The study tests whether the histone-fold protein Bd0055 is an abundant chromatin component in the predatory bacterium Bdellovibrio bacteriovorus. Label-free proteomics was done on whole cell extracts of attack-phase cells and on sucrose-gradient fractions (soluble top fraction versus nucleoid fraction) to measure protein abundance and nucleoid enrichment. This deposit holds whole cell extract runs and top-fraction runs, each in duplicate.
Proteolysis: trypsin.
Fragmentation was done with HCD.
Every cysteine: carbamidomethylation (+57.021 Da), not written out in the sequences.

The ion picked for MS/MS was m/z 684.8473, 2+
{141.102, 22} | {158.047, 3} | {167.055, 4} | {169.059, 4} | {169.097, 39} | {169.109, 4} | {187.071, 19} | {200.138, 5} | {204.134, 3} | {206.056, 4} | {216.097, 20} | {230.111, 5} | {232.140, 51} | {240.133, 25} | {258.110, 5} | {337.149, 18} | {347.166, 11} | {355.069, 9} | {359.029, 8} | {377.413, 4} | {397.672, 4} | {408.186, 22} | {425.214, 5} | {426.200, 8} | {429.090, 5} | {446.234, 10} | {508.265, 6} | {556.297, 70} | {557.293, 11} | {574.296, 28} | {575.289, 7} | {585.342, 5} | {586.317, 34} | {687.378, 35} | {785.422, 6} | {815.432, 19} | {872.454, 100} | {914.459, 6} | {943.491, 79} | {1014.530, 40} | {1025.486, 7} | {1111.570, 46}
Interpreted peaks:
y8: 872.454
y9: 943.491
y11(2+): 556.297
y2: 232.140
y11: 1111.570
y10: 1014.530
AP internal: 169.097
y6: 687.378
y5: 574.296
APA internal: 240.133
b5-18: 408.186
AP-28 internal: 141.102
b2: 187.071
y7: 815.432
b4-18: 337.149
y3: 347.166
y4: 446.234
b5: 426.200
PAAGQ internal: 425.214
b3: 258.110
a3: 230.111
b2-18: 169.059
Likeliest peptide: EGAPAAGQIQVDGR
Match confidence: confident
Close rivals: n/a
Mods: none | Calculated mass: 1367.6793 Da | Precursor mass error: +0.5 ppm | Intensity explained: 81% | Neutral mass: 1367.680 Da | Order not fixed by the main ion series: E1-G2, G13-R14